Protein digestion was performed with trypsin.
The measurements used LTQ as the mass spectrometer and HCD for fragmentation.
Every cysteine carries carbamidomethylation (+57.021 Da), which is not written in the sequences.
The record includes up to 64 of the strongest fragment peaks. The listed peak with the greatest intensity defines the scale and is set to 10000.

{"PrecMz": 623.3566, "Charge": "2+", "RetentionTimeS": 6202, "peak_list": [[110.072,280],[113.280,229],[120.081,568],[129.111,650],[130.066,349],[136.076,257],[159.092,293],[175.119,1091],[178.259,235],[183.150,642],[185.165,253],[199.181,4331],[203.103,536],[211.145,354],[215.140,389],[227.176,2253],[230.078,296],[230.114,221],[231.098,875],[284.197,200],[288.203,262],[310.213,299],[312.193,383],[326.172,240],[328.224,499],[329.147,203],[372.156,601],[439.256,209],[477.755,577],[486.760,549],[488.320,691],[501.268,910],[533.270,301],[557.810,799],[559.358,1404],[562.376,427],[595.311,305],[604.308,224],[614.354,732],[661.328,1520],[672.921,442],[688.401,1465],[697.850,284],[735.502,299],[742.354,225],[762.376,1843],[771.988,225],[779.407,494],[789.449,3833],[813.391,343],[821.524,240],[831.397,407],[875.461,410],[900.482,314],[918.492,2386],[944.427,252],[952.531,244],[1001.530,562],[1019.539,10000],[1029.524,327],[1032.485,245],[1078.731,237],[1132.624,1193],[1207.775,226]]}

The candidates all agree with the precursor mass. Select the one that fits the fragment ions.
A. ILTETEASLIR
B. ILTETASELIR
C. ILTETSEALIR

Option: A; peptide: ILTETEASLIR.

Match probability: 0.99
Assigned peaks: {"175.119": "y1", "288.203": "y2", "488.320": "y4", "559.358": "y5", "688.401": "y6", "789.449": "y7", "918.492": "y8", "1019.539": "y9", "1132.624": "y10", "227.176": "b2", "328.224": "b3", "900.482": "y8-H2O", "1001.530": "y9-H2O", "501.268": "y9-H2O++", "557.810": "y10-H2O++", "310.213": "b3-H2O", "439.256": "b4-H2O", "199.181": "a2", "614.354": "parent-H2O++", "203.103": "TE-CO internal", "215.140": "LT internal", "231.098": "TE internal"}